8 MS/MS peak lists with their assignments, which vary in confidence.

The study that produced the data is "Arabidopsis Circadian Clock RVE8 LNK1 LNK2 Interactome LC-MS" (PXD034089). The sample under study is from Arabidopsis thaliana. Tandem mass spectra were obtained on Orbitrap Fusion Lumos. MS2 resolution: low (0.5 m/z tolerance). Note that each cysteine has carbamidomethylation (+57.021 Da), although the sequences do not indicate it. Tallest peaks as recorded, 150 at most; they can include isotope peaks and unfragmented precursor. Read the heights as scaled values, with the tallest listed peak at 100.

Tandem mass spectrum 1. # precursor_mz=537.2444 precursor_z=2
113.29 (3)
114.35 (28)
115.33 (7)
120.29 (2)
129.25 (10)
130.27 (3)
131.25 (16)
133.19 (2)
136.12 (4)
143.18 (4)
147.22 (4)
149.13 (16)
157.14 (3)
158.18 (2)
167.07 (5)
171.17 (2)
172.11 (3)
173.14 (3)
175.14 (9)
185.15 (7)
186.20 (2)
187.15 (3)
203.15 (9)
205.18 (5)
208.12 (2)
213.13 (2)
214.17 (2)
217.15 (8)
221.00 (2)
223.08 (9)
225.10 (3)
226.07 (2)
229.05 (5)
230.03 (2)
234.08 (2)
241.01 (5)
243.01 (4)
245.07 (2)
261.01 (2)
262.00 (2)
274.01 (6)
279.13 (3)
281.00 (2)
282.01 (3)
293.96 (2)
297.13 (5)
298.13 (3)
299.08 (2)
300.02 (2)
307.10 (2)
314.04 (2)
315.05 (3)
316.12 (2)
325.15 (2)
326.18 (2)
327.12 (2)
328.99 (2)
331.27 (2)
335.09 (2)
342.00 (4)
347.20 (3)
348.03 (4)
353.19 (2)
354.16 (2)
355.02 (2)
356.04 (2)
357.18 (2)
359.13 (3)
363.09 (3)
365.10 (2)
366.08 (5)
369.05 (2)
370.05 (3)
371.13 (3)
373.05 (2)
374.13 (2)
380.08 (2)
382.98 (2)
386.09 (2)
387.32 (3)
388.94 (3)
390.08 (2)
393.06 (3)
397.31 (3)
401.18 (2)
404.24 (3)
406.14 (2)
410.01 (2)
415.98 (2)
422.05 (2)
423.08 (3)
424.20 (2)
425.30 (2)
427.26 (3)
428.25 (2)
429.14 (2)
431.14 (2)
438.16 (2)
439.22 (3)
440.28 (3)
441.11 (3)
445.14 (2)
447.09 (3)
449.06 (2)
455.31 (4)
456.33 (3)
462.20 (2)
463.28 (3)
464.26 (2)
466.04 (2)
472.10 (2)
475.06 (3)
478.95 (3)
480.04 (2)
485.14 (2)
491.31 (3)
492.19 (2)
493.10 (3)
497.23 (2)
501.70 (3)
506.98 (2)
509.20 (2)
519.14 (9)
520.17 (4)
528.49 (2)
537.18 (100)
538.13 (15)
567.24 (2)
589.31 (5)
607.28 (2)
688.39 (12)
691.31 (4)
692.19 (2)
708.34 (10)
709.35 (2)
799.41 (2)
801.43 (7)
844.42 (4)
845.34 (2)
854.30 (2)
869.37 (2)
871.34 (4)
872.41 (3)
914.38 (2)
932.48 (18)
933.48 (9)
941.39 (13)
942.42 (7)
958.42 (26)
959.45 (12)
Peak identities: none made
Interpretation: unknown

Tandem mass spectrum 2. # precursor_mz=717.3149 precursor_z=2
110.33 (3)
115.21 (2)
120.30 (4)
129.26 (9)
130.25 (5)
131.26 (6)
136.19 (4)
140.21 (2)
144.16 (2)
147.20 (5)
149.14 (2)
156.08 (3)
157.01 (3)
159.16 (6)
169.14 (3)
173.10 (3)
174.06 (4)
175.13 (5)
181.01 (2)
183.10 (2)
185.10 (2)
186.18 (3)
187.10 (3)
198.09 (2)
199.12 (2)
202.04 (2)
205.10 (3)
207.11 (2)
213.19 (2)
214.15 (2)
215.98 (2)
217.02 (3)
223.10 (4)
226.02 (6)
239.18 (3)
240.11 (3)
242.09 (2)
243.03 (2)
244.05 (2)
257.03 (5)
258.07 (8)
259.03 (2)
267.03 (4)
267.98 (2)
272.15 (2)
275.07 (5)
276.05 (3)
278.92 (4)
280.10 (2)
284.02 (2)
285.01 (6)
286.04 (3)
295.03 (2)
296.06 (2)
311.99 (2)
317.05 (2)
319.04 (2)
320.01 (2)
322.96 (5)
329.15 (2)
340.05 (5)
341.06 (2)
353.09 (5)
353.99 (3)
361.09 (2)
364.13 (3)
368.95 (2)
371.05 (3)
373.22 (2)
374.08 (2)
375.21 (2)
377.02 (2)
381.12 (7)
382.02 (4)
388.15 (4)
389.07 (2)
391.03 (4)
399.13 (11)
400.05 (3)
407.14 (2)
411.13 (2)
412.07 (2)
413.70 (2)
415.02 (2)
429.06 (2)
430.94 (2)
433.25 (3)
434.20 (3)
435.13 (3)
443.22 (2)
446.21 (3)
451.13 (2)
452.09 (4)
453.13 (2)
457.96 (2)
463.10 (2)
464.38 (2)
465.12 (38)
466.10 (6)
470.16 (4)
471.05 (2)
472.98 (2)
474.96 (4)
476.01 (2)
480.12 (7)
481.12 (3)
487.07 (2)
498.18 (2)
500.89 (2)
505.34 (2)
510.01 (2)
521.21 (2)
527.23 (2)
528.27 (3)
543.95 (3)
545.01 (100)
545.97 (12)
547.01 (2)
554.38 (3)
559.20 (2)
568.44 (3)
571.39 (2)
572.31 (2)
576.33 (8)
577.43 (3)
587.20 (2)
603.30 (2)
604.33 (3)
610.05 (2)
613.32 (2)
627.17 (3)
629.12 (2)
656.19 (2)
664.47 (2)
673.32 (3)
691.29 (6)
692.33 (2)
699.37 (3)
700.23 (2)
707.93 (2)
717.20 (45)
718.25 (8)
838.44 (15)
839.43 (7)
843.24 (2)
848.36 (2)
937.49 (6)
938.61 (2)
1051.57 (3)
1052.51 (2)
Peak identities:
  147.20 y1
  275.07 y2
  388.15 y3
  576.33 y5
  838.44 y7
  937.49 y8
  1051.57 y9
  673.32 y6-18
  157.01 b2-98
  399.13 b4-98
  480.12 b4-17
  498.18 b5-98
  129.26 y2-18^2 or y1-18
  400.05 b4-98 isotope
  577.43 y5 isotope
  839.43 y7 isotope
  938.61 y8 isotope
  1052.51 y9 isotope
Interpretation: S[Phospho]SQNVFDTSLQK [85%] / SS[Phospho]QNVFDTSLQK [15%]
The doubt is over which residue is modified.
Modified residues: phosphorylation on S1 | Protein match: Protein LNK1 (LNK1, A8MQN2)

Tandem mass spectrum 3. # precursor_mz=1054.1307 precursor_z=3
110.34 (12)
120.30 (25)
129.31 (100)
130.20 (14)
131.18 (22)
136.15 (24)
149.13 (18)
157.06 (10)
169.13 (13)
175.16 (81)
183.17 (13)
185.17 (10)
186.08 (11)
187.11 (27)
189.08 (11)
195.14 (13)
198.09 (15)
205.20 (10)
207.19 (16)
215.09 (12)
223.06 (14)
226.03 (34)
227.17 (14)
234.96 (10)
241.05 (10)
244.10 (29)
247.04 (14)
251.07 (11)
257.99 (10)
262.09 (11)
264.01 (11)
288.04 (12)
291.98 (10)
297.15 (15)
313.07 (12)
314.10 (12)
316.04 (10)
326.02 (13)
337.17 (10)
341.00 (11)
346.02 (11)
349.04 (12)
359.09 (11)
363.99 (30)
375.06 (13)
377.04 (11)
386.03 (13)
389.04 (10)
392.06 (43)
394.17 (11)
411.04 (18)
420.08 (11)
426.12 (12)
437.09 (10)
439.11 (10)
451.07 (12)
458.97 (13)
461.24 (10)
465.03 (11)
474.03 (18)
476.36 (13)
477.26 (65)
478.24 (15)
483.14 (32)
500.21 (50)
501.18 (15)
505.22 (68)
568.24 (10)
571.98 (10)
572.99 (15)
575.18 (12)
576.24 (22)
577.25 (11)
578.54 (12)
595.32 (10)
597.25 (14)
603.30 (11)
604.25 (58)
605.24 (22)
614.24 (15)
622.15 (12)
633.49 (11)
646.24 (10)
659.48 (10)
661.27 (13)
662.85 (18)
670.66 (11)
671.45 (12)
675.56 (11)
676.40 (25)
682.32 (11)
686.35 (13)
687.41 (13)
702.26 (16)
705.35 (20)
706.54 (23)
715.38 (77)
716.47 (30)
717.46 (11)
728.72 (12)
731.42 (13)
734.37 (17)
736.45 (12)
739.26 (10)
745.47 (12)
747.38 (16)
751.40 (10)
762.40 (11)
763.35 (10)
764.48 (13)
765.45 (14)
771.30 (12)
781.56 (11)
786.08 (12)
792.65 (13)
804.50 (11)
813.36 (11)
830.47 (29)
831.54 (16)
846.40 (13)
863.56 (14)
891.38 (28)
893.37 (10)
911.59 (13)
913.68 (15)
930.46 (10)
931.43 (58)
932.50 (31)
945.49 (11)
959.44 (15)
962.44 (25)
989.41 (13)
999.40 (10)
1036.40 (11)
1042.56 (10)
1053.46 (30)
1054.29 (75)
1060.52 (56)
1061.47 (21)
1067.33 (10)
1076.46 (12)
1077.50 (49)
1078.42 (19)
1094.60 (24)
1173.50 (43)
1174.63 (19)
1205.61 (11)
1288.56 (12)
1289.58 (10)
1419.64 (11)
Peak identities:
  175.16 y1
  500.21 y4
  715.38 y6
  830.47 y7
  931.43 y8
  1173.50 y10
  1288.56 y11
  1419.64 y12
  186.08 b3
  603.30 b6
  702.26 b7
  989.41 b10
  813.36 y7-17
  505.22 b6-98
  604.25 b7-98
  705.35 b8-98
  762.40 b9-98
  1077.50 b12-98
  1205.61 b13-98
  945.49 b19-98^2
  1060.52 y9 or b11
  136.15 Imm-Y
  501.18 y4 isotope
  605.24 b7-98 isotope
  716.47 y6 isotope
  831.54 y7 isotope
  932.50 y8 isotope
  1078.42 b12-98 isotope
  1289.58 y11 isotope
Interpretation: GAGS[Phospho]HLVTGEADKYAGFMDIETDTNPIDR [65%] / GAGSHLVT[Phospho]GEADKYAGFMDIETDTNPIDR [35%]
The doubt is over which residue is modified.
Protein match: Protein LNK1 (LNK1, A8MQN2)

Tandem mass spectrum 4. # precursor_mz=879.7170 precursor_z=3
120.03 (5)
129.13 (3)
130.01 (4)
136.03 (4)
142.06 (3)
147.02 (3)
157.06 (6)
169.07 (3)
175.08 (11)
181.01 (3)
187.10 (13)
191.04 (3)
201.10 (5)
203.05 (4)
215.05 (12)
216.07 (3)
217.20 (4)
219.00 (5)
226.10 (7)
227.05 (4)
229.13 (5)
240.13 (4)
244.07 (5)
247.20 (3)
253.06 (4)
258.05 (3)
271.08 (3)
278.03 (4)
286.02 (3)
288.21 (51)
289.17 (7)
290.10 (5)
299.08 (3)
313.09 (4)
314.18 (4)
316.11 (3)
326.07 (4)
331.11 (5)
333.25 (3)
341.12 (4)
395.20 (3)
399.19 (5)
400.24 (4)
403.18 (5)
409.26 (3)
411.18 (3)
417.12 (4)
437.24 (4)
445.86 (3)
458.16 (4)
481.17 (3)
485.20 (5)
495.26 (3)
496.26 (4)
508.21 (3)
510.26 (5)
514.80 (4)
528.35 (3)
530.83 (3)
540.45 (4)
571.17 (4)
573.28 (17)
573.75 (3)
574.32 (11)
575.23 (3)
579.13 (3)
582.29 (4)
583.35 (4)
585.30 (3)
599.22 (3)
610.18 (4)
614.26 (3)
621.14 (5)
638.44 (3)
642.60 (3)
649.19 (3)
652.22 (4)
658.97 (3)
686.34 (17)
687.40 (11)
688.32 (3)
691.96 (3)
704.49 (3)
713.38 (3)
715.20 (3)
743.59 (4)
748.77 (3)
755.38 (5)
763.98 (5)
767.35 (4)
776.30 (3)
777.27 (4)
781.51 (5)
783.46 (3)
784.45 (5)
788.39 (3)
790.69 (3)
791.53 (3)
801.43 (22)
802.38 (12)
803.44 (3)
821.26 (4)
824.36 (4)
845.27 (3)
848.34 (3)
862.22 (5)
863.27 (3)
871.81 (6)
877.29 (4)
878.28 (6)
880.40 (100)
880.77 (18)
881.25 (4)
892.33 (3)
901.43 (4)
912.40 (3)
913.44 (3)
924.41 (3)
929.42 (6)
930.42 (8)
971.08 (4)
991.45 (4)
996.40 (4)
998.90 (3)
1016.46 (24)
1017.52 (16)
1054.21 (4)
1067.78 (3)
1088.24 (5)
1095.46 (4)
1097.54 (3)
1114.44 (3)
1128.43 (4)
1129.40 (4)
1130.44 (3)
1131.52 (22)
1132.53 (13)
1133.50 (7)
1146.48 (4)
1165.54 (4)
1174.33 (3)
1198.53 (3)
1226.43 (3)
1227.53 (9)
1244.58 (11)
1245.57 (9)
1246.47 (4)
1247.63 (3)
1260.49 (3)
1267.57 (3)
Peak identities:
  175.08 y1
  288.21 y2
  403.18 y3
  573.28 y5
  686.34 y6
  801.43 y7
  929.42 y8
  1016.46 y9
  1131.52 y10
  1244.58 y11
  871.81 y15^2
  215.05 b2
  1095.46 b10
  157.06 y1-18
  271.08 y2-17
  912.40 y8-17
  1114.44 y10-17
  1227.53 y11-17
  930.42 y17-98^2
  485.20 b5-98
  582.29 b6-98
  877.29 b8-18
  187.10 a2
  802.38 y7 isotope
  1017.52 y9 isotope
  1132.53 y10 isotope
  1245.57 y11 isotope
Interpretation: DVSNS[Phospho]PKSLSS[Phospho]MLDSQDLGLDIR [25%] / DVSNS[Phospho]PKSLS[Phospho]SMLDSQDLGLDIR [20%] / DVSNS[Phospho]PKS[Phospho]LSSMLDSQDLGLDIR [20%] / DVS[Phospho]NSPKSLSS[Phospho]MLDSQDLGLDIR [15%]
The doubt is over which residue is modified.

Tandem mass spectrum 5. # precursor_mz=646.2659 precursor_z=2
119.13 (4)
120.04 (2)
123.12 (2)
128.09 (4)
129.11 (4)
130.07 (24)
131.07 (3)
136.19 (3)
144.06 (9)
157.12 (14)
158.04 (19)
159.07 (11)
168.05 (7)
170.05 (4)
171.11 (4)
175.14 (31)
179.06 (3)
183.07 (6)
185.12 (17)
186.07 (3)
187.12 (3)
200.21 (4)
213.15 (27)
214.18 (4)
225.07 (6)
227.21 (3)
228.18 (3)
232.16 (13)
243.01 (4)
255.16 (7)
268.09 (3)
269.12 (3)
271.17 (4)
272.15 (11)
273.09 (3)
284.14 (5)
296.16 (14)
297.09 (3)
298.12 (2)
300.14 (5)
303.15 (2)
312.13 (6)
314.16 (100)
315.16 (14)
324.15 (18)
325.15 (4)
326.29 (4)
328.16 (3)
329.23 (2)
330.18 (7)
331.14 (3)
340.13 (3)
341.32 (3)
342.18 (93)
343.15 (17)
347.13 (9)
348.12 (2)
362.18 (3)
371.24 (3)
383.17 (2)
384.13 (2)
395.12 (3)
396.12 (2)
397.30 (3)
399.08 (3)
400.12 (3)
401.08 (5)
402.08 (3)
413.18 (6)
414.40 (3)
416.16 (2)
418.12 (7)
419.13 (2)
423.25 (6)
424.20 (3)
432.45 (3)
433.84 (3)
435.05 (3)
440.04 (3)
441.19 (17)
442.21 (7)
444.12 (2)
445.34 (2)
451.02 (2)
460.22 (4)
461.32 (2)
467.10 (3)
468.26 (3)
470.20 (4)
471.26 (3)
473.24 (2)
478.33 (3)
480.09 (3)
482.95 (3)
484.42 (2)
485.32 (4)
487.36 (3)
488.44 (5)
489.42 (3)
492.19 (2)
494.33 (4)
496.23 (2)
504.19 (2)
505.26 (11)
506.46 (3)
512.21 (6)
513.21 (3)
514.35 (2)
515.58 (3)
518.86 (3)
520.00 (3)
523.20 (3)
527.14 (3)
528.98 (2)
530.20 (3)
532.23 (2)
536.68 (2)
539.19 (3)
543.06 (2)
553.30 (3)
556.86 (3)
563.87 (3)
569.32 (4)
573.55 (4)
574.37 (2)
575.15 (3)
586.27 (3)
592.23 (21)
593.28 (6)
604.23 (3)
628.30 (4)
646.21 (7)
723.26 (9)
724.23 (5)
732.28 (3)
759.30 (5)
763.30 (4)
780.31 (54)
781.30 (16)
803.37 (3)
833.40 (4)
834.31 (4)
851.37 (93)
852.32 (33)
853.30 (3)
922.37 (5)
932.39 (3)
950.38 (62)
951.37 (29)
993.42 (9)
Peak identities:
  175.14 y1
  342.18 y2
  504.19 b4
  950.38 b8
  157.12 y1-18
  324.15 y2-18
  478.33 y4-98
  296.16 y5-98^2
  158.04 a2 or y1-17
  505.26 y3 or b5-98
  136.19 Imm-Y
  951.37 b8 isotope
Interpretation: QGHT[Phospho]VLAYS[Phospho]R [40%] / QGHTVLAY[Phospho]S[Phospho]R [15%]
The doubt is over which residue is modified.

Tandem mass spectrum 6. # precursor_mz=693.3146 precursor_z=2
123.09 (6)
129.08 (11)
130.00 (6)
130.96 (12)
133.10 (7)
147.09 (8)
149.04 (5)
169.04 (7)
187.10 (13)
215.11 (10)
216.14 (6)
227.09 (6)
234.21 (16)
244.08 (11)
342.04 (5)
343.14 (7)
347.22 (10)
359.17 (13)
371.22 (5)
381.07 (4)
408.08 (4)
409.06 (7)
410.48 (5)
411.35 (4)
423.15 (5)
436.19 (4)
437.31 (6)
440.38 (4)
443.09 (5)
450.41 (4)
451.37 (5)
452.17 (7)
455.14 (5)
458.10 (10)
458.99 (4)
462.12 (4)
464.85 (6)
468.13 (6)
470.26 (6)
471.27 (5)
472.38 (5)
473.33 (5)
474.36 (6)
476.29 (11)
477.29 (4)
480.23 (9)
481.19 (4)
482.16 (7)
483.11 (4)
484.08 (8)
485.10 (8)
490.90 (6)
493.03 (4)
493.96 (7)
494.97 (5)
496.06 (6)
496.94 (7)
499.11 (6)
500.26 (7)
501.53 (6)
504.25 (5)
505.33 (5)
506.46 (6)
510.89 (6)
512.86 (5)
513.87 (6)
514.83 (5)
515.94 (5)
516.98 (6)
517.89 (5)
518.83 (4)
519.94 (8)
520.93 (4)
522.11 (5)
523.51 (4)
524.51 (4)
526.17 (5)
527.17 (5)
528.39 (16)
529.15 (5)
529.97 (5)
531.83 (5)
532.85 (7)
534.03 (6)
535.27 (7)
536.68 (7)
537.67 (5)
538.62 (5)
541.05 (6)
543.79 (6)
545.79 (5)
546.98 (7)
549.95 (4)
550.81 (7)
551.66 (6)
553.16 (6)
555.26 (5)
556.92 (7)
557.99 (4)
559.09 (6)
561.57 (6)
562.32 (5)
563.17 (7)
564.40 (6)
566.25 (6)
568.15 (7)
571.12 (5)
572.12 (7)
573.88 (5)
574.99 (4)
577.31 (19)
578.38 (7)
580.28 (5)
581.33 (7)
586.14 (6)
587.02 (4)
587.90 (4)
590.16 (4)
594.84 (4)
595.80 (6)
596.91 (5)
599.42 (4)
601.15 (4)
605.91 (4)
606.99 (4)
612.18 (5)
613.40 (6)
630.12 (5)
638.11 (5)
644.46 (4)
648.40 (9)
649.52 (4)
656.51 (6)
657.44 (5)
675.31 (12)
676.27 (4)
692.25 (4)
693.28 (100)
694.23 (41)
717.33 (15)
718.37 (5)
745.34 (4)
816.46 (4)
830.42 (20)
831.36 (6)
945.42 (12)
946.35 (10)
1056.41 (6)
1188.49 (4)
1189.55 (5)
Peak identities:
  147.09 y1
  234.21 y2
  347.22 y3
  476.29 y4
  577.31 y5
  648.40 y6
  464.85 y8^2
  215.11 b2
  343.14 b3
  458.10 b4
  129.08 y1-18
  717.33 y7-98
  830.42 y8-98
  945.42 y9-98
  1188.49 y11-98
  187.10 a2
  458.99 b4 isotope
  477.29 y4 isotope
  578.38 y5 isotope
  649.52 y6 isotope
  718.37 y7-98 isotope
  831.36 y8-98 isotope
  946.35 y9-98 isotope
Interpretation: VDQDLS[Phospho]ATELSK [98%]
Modified residues: phosphorylation on S6 | Protein match: Protein LNK2 (LNK2, F4JCX9)

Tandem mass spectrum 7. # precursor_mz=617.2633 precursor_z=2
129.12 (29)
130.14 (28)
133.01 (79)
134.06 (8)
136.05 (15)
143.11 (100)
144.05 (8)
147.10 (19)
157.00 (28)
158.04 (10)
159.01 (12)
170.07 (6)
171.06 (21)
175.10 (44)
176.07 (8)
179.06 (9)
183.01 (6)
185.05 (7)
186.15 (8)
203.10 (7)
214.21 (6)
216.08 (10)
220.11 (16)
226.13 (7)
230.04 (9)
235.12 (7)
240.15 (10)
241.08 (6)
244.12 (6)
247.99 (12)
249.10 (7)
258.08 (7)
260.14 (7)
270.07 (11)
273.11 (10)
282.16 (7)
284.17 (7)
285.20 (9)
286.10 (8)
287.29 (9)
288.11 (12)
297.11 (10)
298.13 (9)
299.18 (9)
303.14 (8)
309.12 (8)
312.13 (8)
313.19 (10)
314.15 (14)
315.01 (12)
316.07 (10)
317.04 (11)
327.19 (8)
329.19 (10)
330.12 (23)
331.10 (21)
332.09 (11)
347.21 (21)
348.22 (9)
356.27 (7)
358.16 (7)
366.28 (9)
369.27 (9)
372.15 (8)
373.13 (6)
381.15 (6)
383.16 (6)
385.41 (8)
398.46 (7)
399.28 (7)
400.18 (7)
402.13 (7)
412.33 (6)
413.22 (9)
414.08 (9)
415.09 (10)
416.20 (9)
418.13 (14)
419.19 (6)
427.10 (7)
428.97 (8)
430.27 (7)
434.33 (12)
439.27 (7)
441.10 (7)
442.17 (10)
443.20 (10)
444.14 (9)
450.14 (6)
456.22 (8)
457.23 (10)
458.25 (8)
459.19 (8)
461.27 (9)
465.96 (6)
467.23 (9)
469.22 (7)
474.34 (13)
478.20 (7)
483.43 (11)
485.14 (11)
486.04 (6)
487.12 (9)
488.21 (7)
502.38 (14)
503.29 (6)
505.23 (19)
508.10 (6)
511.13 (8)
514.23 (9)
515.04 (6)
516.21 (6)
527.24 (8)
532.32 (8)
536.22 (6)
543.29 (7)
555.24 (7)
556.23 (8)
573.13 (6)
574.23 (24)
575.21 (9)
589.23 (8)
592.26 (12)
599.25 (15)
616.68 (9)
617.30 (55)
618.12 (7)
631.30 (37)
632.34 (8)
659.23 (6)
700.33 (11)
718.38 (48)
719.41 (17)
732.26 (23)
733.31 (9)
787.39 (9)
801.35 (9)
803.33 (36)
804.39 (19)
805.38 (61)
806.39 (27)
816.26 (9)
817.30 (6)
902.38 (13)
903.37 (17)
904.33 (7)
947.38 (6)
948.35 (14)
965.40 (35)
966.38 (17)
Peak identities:
  147.10 y1
  260.14 y2
  347.21 y3
  434.33 y4
  816.26 y8
  903.37 y9
  171.06 b2
  331.10 b3
  418.13 b4
  129.12 y1-18
  329.19 y3-18
  574.23 y6-98
  631.30 y7-98
  718.38 y8-98
  805.38 y9-98
  965.40 y10-98
  313.19 b3-18
  487.12 b5-18
  143.11 a2
  303.14 a3
  505.23 b5 or y5
  575.21 y6-98 isotope
  632.34 y7-98 isotope
  719.41 y8-98 isotope
  806.39 y9-98 isotope
  904.33 y9 isotope
  966.38 y10-98 isotope
Interpretation: GICSSGS[Phospho]ASSLK [60%] / GICSS[Phospho]GSASSLK [30%] / GICSSGSAS[Phospho]SLK [5%]
The doubt is over which residue is modified.
Protein match: Cold-regulated protein 27 (COR27, Q8L8T7)

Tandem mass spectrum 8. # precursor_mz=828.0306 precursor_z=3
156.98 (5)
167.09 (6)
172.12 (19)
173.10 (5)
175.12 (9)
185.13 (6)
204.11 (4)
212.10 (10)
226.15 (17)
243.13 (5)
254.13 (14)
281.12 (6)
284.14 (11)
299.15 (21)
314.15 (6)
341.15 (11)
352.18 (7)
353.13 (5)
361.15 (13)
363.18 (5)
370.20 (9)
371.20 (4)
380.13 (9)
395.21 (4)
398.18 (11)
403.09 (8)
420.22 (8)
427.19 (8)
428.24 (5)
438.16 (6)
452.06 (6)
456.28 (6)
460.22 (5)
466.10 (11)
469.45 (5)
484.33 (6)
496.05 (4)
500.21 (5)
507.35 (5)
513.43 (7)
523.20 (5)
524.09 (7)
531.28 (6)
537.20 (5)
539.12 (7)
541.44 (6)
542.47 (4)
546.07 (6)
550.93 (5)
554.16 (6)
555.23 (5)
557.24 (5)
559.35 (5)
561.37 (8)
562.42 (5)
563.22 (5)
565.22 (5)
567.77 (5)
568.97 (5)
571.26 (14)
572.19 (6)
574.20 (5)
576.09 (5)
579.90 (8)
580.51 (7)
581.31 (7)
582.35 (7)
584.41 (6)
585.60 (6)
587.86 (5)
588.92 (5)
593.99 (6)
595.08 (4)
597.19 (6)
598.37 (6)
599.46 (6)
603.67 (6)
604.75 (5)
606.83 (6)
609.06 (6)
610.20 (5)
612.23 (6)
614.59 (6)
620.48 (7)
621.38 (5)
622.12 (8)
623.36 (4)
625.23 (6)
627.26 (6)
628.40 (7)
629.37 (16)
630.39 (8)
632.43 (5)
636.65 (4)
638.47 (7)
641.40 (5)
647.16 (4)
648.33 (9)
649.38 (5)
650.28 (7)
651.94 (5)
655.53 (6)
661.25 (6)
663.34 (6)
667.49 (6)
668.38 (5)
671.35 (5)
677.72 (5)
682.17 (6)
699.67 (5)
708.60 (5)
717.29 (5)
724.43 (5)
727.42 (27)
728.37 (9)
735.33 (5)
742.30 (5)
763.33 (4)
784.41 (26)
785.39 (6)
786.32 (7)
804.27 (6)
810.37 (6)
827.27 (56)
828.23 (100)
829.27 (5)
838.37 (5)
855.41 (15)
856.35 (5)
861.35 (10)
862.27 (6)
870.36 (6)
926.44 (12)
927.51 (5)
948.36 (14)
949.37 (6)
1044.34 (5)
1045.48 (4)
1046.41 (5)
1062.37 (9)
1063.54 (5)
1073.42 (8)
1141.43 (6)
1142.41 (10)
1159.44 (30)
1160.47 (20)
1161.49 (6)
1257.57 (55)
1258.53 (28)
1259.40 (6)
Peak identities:
  175.12 y1
  361.15 y3
  460.22 y4
  561.37 y5
  648.33 y6
  735.33 y7
  1046.41 y10
  1257.57 y12
  629.37 y12^2
  484.33 b5
  870.36 b9
  861.35 y9-98
  948.36 y10-98
  862.27 y9-98 isotope
  949.37 y10-98 isotope
  1258.53 y12 isotope
Interpretation: EEGPADSLALGNAPNSGS[Phospho]SSTVGER [40%] / EEGPADSLALGNAPNSGSS[Phospho]STVGER [25%] / EEGPADSLALGNAPNSGSSS[Phospho]TVGER [25%]
The doubt is over which residue is modified.
Protein match: Protein LNK2 (LNK2, F4JCX9)